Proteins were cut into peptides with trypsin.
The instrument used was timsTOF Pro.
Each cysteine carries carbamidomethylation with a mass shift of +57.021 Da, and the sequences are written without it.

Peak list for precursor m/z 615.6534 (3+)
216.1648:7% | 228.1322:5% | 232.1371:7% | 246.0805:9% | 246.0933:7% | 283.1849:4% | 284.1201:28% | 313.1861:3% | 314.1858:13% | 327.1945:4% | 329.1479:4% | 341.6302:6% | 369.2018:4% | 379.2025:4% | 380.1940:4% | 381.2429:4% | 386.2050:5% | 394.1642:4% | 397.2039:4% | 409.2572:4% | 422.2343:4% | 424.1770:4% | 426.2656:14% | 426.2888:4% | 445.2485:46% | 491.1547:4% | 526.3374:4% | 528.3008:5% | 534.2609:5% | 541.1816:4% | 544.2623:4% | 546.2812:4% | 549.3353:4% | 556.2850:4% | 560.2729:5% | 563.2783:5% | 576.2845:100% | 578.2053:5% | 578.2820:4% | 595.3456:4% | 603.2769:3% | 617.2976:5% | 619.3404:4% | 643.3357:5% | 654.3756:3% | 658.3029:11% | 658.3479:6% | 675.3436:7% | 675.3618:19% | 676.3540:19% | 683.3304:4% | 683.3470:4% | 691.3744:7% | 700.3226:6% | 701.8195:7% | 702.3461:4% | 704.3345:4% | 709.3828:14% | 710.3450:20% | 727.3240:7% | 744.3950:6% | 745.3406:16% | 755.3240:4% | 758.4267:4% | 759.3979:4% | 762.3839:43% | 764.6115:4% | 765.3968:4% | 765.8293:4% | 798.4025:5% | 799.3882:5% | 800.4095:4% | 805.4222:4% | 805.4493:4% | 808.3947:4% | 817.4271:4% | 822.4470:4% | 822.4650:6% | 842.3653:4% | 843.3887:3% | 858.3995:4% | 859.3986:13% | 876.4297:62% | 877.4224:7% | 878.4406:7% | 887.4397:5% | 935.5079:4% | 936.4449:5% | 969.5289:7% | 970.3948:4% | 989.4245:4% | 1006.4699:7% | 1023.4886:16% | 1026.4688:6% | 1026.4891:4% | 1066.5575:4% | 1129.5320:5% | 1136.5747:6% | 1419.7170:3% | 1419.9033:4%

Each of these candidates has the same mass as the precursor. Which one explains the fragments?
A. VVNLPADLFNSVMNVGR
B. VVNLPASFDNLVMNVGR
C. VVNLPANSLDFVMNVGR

It's A: VVNLPADLFNSVMNVGR.

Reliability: confident
Annotated peaks: 232.1371 y2; 445.2485 y4; 576.2845 y5; 675.3618 y6; 762.3839 y7; 876.4297 y8; 1023.4886 y9; 1136.5747 y10; 1419.7170 y13; 710.3450 y13++; 313.1861 b3; 426.2656 b4; 709.3828 b7; 822.4650 b8; 969.5289 b9; 314.1858 y3-NH3; 858.3995 y8-H2O; 859.3986 y8-NH3; 1006.4699 y9-NH3; 560.2729 y10-NH3++; 617.2976 y11-H2O++; 691.3744 b7-H2O; 805.4493 b8-NH3; 1066.5575 b10-NH3; 228.1322 int. NL; 284.1201 int. PAD; 397.2039 int. LPAD